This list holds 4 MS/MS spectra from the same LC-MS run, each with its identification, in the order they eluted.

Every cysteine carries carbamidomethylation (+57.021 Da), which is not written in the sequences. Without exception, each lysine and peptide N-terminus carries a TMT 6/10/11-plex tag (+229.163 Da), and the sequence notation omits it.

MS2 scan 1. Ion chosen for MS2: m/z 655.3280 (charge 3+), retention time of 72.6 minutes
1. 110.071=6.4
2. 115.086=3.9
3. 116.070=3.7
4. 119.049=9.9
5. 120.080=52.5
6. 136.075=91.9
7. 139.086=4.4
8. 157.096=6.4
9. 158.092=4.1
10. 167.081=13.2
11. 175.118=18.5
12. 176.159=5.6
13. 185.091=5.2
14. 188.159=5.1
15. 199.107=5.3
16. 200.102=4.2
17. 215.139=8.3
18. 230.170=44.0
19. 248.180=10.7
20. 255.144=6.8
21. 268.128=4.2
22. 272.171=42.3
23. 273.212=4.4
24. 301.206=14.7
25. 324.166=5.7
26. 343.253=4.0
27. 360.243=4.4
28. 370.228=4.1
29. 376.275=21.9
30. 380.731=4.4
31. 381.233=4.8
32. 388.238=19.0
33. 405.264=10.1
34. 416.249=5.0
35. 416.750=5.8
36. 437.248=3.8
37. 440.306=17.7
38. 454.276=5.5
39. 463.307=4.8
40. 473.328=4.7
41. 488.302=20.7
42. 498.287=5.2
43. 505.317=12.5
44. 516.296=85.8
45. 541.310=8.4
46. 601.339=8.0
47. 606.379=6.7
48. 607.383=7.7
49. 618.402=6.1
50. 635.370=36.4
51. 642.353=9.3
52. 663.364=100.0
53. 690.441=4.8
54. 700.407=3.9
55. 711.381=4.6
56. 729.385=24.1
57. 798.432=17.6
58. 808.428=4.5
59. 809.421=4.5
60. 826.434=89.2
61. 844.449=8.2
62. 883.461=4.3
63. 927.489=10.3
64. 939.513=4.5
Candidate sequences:
#1 ASQFYITPSTSLS[Phospho]PR, probability 95%
Calculated monoisotopic mass: 1962.9655 Da
Explained intensity: 77%
Bonds covered: 8 of 14
Protein: YLP motif-containing protein 1 (YLPM1, P49750)
Protein positions: 817-831
Organism: Homo sapiens
Residues the ladder does not order: T7-S13
Fragment matches:
1. 110.071=6.4 <?>
2. 115.086=3.9 <?>
3. 116.070=3.7 <?>
4. 119.049=9.9 <?>
5. 120.080=52.5 <imm F>
6. 136.075=91.9 <imm Y>
7. 139.086=4.4 <?>
8. 157.096=6.4 <int PS-CO>
9. 158.092=4.1 <y_1-NH3>
10. 167.081=13.2 <int PS-H2O>
11. 175.118=18.5 <y_1>
12. 176.159=5.6 <?>
13. 185.091=5.2 <int PS>
14. 188.159=5.1 <?>
15. 199.107=5.3 <int TP>
16. 200.102=4.2 <?>
17. 215.139=8.3 <int IT>
18. 230.170=44.0 <cleaved tag>
19. 248.180=10.7 <?>
20. 255.144=6.8 <y_2-NH3>
21. 268.128=4.2 <?>
22. 272.171=42.3 <y_2>
23. 273.212=4.4 <a_1>
24. 301.206=14.7 <b_1>
25. 324.166=5.7 <?>
26. 343.253=4.0 <?>
27. 360.243=4.4 <a_2>
28. 370.228=4.1 <b_2-H2O>
29. 376.275=21.9 <?>
30. 380.731=4.4 <?>
31. 381.233=4.8 <?>
32. 388.238=19.0 <b_2>
33. 405.264=10.1 <?>
34. 416.249=5.0 <?>
35. 416.750=5.8 <?>
36. 437.248=3.8 <?>
37. 440.306=17.7 <?>
38. 454.276=5.5 <y_4-H3PO4>
39. 463.307=4.8 <?>
40. 473.328=4.7 <?>
41. 488.302=20.7 <a_3>
42. 498.287=5.2 <b_3-H2O>
43. 505.317=12.5 <?>
44. 516.296=85.8 <b_3>
45. 541.310=8.4 <y_5-H3PO4>
46. 601.339=8.0 <?>
47. 606.379=6.7 <?>
48. 607.383=7.7 <?>
49. 618.402=6.1 <?>
50. 635.370=36.4 <a_4>
51. 642.353=9.3 <y_6-H3PO4>
52. 663.364=100.0 <b_4>
53. 690.441=4.8 <?>
54. 700.407=3.9 <?>
55. 711.381=4.6 <?>
56. 729.385=24.1 <y_7-H3PO4>
57. 798.432=17.6 <a_5>
58. 808.428=4.5 <?>
59. 809.421=4.5 <?>
60. 826.434=89.2 <b_5>
61. 844.449=8.2 <?>
62. 883.461=4.3 <?>
63. 927.489=10.3 <y_9-H3PO4>
64. 939.513=4.5 <b_6>

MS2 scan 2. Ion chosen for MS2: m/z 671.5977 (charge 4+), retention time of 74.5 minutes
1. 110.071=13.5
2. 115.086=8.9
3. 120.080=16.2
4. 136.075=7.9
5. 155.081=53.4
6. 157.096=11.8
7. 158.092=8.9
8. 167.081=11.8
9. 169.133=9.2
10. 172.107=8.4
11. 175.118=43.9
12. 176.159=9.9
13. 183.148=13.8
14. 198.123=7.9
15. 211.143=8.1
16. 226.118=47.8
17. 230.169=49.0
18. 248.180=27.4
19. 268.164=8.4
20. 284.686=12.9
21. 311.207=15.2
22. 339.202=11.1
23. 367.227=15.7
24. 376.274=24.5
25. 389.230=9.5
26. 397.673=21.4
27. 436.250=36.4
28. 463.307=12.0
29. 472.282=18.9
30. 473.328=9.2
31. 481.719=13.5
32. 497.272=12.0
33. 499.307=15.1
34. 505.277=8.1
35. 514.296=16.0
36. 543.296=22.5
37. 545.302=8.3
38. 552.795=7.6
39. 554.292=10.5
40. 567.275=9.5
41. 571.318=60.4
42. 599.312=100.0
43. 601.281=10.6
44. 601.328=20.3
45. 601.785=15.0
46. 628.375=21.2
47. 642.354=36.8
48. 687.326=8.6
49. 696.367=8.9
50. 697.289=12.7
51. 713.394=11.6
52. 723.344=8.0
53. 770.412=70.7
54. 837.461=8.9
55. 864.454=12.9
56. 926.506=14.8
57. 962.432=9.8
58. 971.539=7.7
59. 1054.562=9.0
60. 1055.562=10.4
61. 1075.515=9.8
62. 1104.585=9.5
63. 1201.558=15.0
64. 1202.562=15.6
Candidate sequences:
#1 HS[Phospho]YPPALGSPGALAGAGVGAAGPLER via the M+1 peak, probability 98%
Calculated monoisotopic mass: 2681.3530 Da
Explained intensity: 71%
Bonds covered: 14 of 25
Protein: LIM domain-containing protein ajuba (AJUBA, Q96IF1)
Protein positions: 229-254
Organism: Homo sapiens
Residues the ladder does not order: S2-Y3, P5-A6, G8-G11, A12-A14, G15-A16, G17-V18, P23-E25
Fragment matches:
1. 110.071=13.5 <imm H>
2. 115.086=8.9 <?>
3. 120.080=16.2 <?>
4. 136.075=7.9 <imm Y>
5. 155.081=53.4 <int PG>
6. 157.096=11.8 <int GV>
7. 158.092=8.9 <y_1-NH3>
8. 167.081=11.8 <?>
9. 169.133=9.2 <?>
10. 172.107=8.4 <?>
11. 175.118=43.9 <y_1>
12. 176.159=9.9 <?>
13. 183.148=13.8 <int PL-CO>
14. 198.123=7.9 <?>
15. 211.143=8.1 <int PL>
16. 226.118=47.8 <int PGA>
17. 230.169=49.0 <cleaved tag>
18. 248.180=27.4 <?>
19. 268.164=8.4 <int GPL>
20. 284.686=12.9 <?>
21. 311.207=15.2 <?>
22. 339.202=11.1 <int PALG>
23. 367.227=15.7 <b_1>
24. 376.274=24.5 <?>
25. 389.230=9.5 <?>
26. 397.673=21.4 <b_4++>
27. 436.250=36.4 <b_2-H3PO4>
28. 463.307=12.0 <?>
29. 472.282=18.9 <?>
30. 473.328=9.2 <?>
31. 481.719=13.5 <b_6++>
32. 497.272=12.0 <y_4-NH3>
33. 499.307=15.1 <?>
34. 505.277=8.1 <?>
35. 514.296=16.0 <y_4>
36. 543.296=22.5 <?>
37. 545.302=8.3 <?>
38. 552.795=7.6 <?>
39. 554.292=10.5 <y_5-NH3>
40. 567.275=9.5 <?>
41. 571.318=60.4 <y_5>
42. 599.312=100.0 <b_3-H3PO4>
43. 601.281=10.6 <b_9-H2O++>
44. 601.328=20.3 <?>
45. 601.785=15.0 <b_9-H2O++ isotope>
46. 628.375=21.2 <?>
47. 642.354=36.8 <y_6>
48. 687.326=8.6 <b_11++>
49. 696.367=8.9 <b_4-H3PO4>
50. 697.289=12.7 <b_3>
51. 713.394=11.6 <y_7>
52. 723.344=8.0 <?>
53. 770.412=70.7 <y_8>
54. 837.461=8.9 <?>
55. 864.454=12.9 <b_6-H3PO4>
56. 926.506=14.8 <y_10>
57. 962.432=9.8 <b_6>
58. 971.539=7.7 <?>
59. 1054.562=9.0 <y_12>
60. 1055.562=10.4 <y_12 isotope>
61. 1075.515=9.8 <b_7>
62. 1104.585=9.5 <?>
63. 1201.558=15.0 <b_9-H2O>
64. 1202.562=15.6 <b_9-H2O isotope>

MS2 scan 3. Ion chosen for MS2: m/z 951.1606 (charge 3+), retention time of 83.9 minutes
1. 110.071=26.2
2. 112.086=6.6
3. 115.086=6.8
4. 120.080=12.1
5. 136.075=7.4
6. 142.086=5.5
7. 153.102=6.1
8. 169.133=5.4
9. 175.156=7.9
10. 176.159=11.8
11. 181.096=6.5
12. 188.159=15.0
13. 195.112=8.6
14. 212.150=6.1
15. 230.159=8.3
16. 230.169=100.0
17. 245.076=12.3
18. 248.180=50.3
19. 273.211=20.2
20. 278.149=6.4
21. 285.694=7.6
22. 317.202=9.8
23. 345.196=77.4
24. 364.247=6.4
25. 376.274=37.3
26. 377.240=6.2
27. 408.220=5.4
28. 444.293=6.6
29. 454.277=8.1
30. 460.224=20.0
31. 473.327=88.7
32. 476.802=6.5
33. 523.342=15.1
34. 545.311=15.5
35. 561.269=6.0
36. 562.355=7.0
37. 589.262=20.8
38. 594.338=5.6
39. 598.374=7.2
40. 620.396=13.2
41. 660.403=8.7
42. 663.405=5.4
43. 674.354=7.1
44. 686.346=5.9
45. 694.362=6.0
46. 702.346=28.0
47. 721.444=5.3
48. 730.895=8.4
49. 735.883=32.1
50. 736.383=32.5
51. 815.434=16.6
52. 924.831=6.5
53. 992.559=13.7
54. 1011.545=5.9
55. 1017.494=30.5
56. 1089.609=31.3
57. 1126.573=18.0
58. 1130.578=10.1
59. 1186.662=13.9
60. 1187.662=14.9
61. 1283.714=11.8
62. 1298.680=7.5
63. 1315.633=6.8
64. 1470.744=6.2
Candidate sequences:
#1 N[Deamidated]DELLS[Phospho]DLTRTPPPPSSTFPK, probability 90%
Calculated monoisotopic mass: 2850.4458 Da
Explained intensity: 62%
Bonds covered: 13 of 20
Protein: Pleckstrin homology-like domain family B member 2 (PHLDB2, Q86SQ0)
Protein positions: 540-560
Organism: Homo sapiens
Residues the ladder does not order: S6-T11, P15-S17
Fragment matches:
1. 110.071=26.2 <?>
2. 112.086=6.6 <imm R-NH3>
3. 115.086=6.8 <?>
4. 120.080=12.1 <imm F>
5. 136.075=7.4 <?>
6. 142.086=5.5 <?>
7. 153.102=6.1 <?>
8. 169.133=5.4 <?>
9. 175.156=7.9 <?>
10. 176.159=11.8 <?>
11. 181.096=6.5 <?>
12. 188.159=15.0 <?>
13. 195.112=8.6 <int PP>
14. 212.150=6.1 <?>
15. 230.159=8.3 <?>
16. 230.169=100.0 <cleaved tag>
17. 245.076=12.3 <int DE>
18. 248.180=50.3 <?>
19. 273.211=20.2 <?>
20. 278.149=6.4 <?>
21. 285.694=7.6 <?>
22. 317.202=9.8 <a_1>
23. 345.196=77.4 <b_1>
24. 364.247=6.4 <?>
25. 376.274=37.3 <y_1>
26. 377.240=6.2 <?>
27. 408.220=5.4 <?>
28. 444.293=6.6 <?>
29. 454.277=8.1 <?>
30. 460.224=20.0 <b_2>
31. 473.327=88.7 <y_2>
32. 476.802=6.5 <?>
33. 523.342=15.1 <?>
34. 545.311=15.5 <y_8++>
35. 561.269=6.0 <a_3>
36. 562.355=7.0 <?>
37. 589.262=20.8 <b_3>
38. 594.338=5.6 <?>
39. 598.374=7.2 <?>
40. 620.396=13.2 <y_3>
41. 660.403=8.7 <?>
42. 663.405=5.4 <?>
43. 674.354=7.1 <a_4>
44. 686.346=5.9 <?>
45. 694.362=6.0 <?>
46. 702.346=28.0 <b_4>
47. 721.444=5.3 <y_4>
48. 730.895=8.4 <?>
49. 735.883=32.1 <b_11-H3PO4++>
50. 736.383=32.5 <b_11-H3PO4++ isotope>
51. 815.434=16.6 <b_5>
52. 924.831=6.5 <?>
53. 992.559=13.7 <y_7>
54. 1011.545=5.9 <?>
55. 1017.494=30.5 <?>
56. 1089.609=31.3 <y_8>
57. 1126.573=18.0 <?>
58. 1130.578=10.1 <?>
59. 1186.662=13.9 <y_9>
60. 1187.662=14.9 <y_9 isotope>
61. 1283.714=11.8 <y_10>
62. 1298.680=7.5 <?>
63. 1315.633=6.8 <?>
64. 1470.744=6.2 <b_11-H3PO4>

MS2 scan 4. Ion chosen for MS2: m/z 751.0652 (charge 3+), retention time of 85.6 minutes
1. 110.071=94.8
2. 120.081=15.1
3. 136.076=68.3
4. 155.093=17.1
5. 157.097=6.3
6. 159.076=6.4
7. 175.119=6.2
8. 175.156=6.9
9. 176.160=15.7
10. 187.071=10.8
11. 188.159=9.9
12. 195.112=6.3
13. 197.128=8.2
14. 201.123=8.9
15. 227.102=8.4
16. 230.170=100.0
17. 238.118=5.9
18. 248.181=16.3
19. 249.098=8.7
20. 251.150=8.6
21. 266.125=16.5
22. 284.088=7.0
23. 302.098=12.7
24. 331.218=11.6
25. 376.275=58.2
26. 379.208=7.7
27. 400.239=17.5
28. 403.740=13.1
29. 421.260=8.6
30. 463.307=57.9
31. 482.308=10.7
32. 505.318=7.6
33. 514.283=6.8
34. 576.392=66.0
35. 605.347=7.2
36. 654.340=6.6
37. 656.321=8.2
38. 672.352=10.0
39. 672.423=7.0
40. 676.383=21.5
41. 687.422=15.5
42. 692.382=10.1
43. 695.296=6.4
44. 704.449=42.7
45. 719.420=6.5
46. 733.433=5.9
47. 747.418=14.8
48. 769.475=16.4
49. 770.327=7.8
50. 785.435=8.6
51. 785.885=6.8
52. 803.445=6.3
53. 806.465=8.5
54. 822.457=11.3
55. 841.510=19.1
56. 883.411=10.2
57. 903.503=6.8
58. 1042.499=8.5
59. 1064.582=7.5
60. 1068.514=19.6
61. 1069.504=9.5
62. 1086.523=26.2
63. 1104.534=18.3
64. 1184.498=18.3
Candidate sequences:
#1 TS[Phospho]NTGLGEDIIHQLSK, probability 95%
Calculated monoisotopic mass: 2250.1663 Da
Explained intensity: 60%
Bonds covered: 9 of 15
Protein: WD repeat-containing protein 75 (WDR75, Q8IWA0)
Protein positions: 795-810
Organism: Homo sapiens
Residues the ladder does not order: S2-G5, G7-D9
Fragment matches:
1. 110.071=94.8 <imm H>
2. 120.081=15.1 <?>
3. 136.076=68.3 <?>
4. 155.093=17.1 <?>
5. 157.097=6.3 <?>
6. 159.076=6.4 <int TG>
7. 175.119=6.2 <?>
8. 175.156=6.9 <?>
9. 176.160=15.7 <?>
10. 187.071=10.8 <int GE>
11. 188.159=9.9 <?>
12. 195.112=6.3 <?>
13. 197.128=8.2 <?>
14. 201.123=8.9 <int LS>
15. 227.102=8.4 <?>
16. 230.170=100.0 <cleaved tag>
17. 238.118=5.9 <?>
18. 248.181=16.3 <?>
19. 249.098=8.7 <?>
20. 251.150=8.6 <int IH>
21. 266.125=16.5 <int HQ>
22. 284.088=7.0 <int GED-H2O>
23. 302.098=12.7 <int GED>
24. 331.218=11.6 <b_1>
25. 376.275=58.2 <y_1>
26. 379.208=7.7 <int IHQ>
27. 400.239=17.5 <b_2-H3PO4>
28. 403.740=13.1 <?>
29. 421.260=8.6 <y_5++>
30. 463.307=57.9 <y_2>
31. 482.308=10.7 <?>
32. 505.318=7.6 <?>
33. 514.283=6.8 <b_3-H3PO4>
34. 576.392=66.0 <y_3>
35. 605.347=7.2 <?>
36. 654.340=6.6 <?>
37. 656.321=8.2 <?>
38. 672.352=10.0 <b_5-H3PO4>
39. 672.423=7.0 <?>
40. 676.383=21.5 <?>
41. 687.422=15.5 <y_4-NH3>
42. 692.382=10.1 <?>
43. 695.296=6.4 <b_4-H2O>
44. 704.449=42.7 <y_4>
45. 719.420=6.5 <?>
46. 733.433=5.9 <?>
47. 747.418=14.8 <?>
48. 769.475=16.4 <?>
49. 770.327=7.8 <b_5>
50. 785.435=8.6 <b_6-H3PO4>
51. 785.885=6.8 <?>
52. 803.445=6.3 <?>
53. 806.465=8.5 <?>
54. 822.457=11.3 <?>
55. 841.510=19.1 <y_5>
56. 883.411=10.2 <b_6>
57. 903.503=6.8 <?>
58. 1042.499=8.5 <?>
59. 1064.582=7.5 <?>
60. 1068.514=19.6 <?>
61. 1069.504=9.5 <?>
62. 1086.523=26.2 <b_9-H3PO4>
63. 1104.534=18.3 <?>
64. 1184.498=18.3 <b_9>

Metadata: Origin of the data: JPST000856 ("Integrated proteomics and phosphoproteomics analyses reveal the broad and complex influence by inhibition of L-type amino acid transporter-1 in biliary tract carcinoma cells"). Derived from Homo sapiens. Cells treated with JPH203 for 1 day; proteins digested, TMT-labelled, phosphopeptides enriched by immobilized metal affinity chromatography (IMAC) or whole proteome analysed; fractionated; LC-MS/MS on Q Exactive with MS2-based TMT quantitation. Sample conditions: strain: KKU-213; material: biliary tract cancer cells; extract: IMAC phosphopeptide enrichment. The protein sample was treated with trypsin for digestion. Acquisition was done on Q Exactive.